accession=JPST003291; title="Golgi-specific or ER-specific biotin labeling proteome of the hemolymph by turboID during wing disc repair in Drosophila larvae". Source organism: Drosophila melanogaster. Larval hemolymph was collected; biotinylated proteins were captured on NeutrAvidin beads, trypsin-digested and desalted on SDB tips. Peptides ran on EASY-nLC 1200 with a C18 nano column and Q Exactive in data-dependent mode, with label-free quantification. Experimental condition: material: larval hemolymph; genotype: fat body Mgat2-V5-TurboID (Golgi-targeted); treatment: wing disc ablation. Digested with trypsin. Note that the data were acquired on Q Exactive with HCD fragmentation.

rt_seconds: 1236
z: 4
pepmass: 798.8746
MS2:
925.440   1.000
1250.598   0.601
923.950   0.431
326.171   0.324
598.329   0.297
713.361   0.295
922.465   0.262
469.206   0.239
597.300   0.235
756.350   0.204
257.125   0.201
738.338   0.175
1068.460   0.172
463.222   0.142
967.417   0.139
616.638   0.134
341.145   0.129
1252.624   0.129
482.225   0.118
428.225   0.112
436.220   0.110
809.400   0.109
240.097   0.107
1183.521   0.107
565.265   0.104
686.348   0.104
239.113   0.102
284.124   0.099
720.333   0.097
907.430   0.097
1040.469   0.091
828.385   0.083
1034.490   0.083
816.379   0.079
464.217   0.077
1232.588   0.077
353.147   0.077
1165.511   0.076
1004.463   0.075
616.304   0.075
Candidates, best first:
1. QQPVESSPDASGYPDQQKPLDPDN(+0.98)GLHGSK | fairly confident
Modified residues: deamidation on N24; Elemental formula: C135H206N38O52; Monoisotopic mass: 3191.4643 Da; Precursor mass error: +1.6 ppm; Matched intensity: 80%; Backbone bonds with an ion: 11 of 29; Residues whose order the peaks leave open: P3-S7, P8-G12, P14-K18, P19-L20, G25-L26, H27-K30
Fragment assignments:
239.113  b2-H2O
240.097  b2-NH3
257.125  b2
284.124  PDA internal
326.171  PVE internal
341.145  PDQ internal
428.225  y4
436.220  b4-NH3
463.222  y9^2+
469.206  PDQQ internal
565.265  b5-NH3
597.300  PDQQK internal
598.329  y6
616.304  y17^3+
616.638  y17^3+ 13C
713.361  y7
738.338  b7-H2O
756.350  b7
809.400  y15-NH3^2+
828.385  y8
907.430  y9-H2O
923.950  y17^2+
925.440  y9
1040.469  y10
1165.511  b12-H2O
1183.521  b12
1232.588  y12-H2O
1250.598  y12